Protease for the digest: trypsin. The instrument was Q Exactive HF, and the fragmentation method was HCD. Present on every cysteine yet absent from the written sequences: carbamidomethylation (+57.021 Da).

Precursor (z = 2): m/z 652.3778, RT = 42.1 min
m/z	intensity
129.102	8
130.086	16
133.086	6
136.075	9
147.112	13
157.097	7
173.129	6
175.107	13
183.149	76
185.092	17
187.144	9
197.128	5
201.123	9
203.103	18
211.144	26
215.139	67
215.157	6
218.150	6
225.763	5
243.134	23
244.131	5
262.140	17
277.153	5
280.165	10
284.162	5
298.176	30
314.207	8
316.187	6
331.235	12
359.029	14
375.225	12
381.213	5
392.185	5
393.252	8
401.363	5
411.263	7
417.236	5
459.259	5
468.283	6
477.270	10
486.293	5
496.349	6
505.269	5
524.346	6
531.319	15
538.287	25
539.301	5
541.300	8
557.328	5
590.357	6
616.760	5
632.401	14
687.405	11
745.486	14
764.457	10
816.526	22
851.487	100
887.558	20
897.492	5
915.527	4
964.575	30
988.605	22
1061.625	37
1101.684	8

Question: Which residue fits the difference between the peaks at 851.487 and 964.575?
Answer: The gap comes to 113.088. The residue that fits is leucine or isoleucine (L/I), residue mass 113.084.

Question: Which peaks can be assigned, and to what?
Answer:
147.112	y1 +K
262.140	y2 +D
375.225	y3 +L
538.287	y4 +Y
764.457	y6 +IL
851.487	y7 +S
964.575	y8 +I
1061.625	y9 +P
531.319	y9^2
243.134	b2 +LE
129.102	y1-18
130.086	y1-17
244.131	y2-18
215.139	a2
173.129	IS-28 internal
183.149	PI-28 internal
201.123	IS internal
211.144	PI internal
277.153	LY internal
280.165	PIS-18 internal
298.176	PIS internal
314.207	ISI internal
392.185	YLD internal
411.263	PISI internal
477.270	SILY internal
505.269	LYLD internal
524.346	PISIL internal
687.405	PISILY internal
136.075	imm(Y)

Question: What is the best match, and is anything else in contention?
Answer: LEPISILYLDK
Match confidence: 0.99

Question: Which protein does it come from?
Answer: Bone morphogenetic protein 10 (BMP10, O95393), residues 394 to 404.

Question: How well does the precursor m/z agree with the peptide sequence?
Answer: Theoretical m/z 652.3790; mass error -1.9 ppm.

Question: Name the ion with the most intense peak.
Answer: That's y7 at m/z 851.487, in other words the last 7 residues (SILYLDK), charge 1+.

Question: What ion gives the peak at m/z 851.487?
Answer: You are looking at y7 at m/z 851.487, which corresponds to the last 7 residues (SILYLDK), charge 1+.